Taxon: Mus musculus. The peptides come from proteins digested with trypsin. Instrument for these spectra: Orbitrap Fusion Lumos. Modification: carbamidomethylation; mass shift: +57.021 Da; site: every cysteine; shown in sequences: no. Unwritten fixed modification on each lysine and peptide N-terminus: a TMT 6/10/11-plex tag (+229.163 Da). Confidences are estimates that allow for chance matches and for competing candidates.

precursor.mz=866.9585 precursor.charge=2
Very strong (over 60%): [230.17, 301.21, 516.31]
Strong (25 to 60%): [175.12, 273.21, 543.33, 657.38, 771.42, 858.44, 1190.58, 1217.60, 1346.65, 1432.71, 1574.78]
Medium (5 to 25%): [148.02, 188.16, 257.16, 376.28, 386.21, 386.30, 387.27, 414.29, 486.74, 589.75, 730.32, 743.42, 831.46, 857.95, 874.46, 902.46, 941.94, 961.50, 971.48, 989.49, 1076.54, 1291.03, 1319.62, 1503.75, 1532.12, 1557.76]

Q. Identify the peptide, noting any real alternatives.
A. ALENNMSLDEIVR (confidence 99%)

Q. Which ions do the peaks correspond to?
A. [(175.12, "y1"), (230.17, "whole tag"), (257.16, "y2-NH3"), (273.21, "a1"), (301.21, "b1"), (386.30, "a2"), (387.27, "y3"), (414.29, "b2"), (516.31, "y4"), (543.33, "b3"), (657.38, "b4"), (743.42, "a5"), (771.42, "b5"), (831.46, "y7"), (857.95, "prec-H2O²⁺"), (858.44, "prec-NH3²⁺"), (874.46, "a6"), (902.46, "b6"), (961.50, "a7"), (971.48, "b7-H2O"), (989.49, "b7"), (1076.54, "y9"), (1190.58, "y10"), (1217.60, "b9"), (1319.62, "y11"), (1346.65, "b10"), (1432.71, "y12")]

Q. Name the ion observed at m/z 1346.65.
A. The identity of the m/z 1346.65 peak is b10: the first 10 residues (ALENNMSLDE), charge 1+.